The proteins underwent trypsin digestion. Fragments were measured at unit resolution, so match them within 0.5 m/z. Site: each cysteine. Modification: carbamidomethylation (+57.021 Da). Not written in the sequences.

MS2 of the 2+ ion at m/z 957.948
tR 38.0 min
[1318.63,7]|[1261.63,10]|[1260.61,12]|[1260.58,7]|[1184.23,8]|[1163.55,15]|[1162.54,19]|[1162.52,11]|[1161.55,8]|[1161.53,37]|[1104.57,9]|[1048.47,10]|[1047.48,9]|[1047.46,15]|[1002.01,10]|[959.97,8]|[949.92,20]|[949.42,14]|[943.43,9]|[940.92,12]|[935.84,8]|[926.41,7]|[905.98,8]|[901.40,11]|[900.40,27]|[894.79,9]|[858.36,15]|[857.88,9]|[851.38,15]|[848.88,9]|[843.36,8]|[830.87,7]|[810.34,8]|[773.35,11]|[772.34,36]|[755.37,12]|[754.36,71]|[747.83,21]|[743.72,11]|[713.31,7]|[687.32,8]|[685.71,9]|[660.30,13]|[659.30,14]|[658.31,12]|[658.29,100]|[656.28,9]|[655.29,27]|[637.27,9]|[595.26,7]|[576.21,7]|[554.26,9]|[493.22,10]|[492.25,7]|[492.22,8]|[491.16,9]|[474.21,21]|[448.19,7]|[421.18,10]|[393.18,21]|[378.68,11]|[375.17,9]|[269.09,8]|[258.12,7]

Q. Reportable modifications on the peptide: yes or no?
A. None to report.

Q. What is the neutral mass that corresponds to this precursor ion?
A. It is 1913.881 Da, since (m/z − 1.00728) × 2 gives that value.

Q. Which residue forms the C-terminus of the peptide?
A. Arginine (R).

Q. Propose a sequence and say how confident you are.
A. {"SLGYAYVNFQNPADAER": 0.99}

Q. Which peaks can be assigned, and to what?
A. 258.12 b3; 375.17 y3; 393.18 a4; 421.18 b4; 474.21 b5-H2O; 492.22 b5; 637.27 b6-H2O; 655.29 b6; 656.28 b6 isotope; 658.29 y6; 747.83 y13++; 754.36 b7; 755.37 b7 isotope; 772.34 y7; 773.35 y7 isotope; 851.38 b8-NH3; 857.88 y15++; 900.40 y8; 901.40 y8 isotope; 1047.46 y9; 1161.53 y10; 1260.61 y11; 1261.63 y11 isotope

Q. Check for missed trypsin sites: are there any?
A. No missed sites.

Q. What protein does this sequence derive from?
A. Polyadenylate-binding protein (PABP1D, A0AA51UD16), residues 47 to 63.